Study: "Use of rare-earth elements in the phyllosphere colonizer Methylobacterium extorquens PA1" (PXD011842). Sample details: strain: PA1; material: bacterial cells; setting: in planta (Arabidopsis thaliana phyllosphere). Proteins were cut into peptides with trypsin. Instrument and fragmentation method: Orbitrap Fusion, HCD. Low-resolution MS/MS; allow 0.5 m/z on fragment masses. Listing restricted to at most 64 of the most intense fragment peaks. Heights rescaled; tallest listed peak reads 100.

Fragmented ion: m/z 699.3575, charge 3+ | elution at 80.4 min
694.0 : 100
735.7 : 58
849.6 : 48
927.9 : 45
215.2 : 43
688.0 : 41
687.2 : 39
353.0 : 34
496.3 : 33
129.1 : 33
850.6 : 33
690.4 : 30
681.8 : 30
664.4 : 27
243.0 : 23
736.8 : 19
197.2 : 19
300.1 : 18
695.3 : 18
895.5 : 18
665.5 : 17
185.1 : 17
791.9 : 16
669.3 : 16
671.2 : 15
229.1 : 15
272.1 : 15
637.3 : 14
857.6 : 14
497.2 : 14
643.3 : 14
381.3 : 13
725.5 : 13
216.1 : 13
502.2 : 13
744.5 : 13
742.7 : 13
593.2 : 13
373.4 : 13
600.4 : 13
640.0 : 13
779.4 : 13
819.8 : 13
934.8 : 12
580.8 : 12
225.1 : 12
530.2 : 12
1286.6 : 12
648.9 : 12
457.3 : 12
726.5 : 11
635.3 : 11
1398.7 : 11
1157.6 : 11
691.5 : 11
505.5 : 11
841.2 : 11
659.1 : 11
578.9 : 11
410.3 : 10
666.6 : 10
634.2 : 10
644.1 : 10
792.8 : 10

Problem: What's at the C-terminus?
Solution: K, lysine.

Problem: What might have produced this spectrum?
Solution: ELGVDIALEC[Carbamidomethyl]TGIFTSKDK
Estimated confidence: 0.99

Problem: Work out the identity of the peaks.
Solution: 735.7 y13++, 849.6 y15++, 927.9 y17++, 215.2 a2, 129.1 y1-H2O, 243.0 b2, 300.1 b3, 895.5 y8, 791.9 y14++, 272.1 a3, 643.3 y11++, 725.5 y6, 225.1 b2-H2O, 1398.7 y12, 578.9 y10++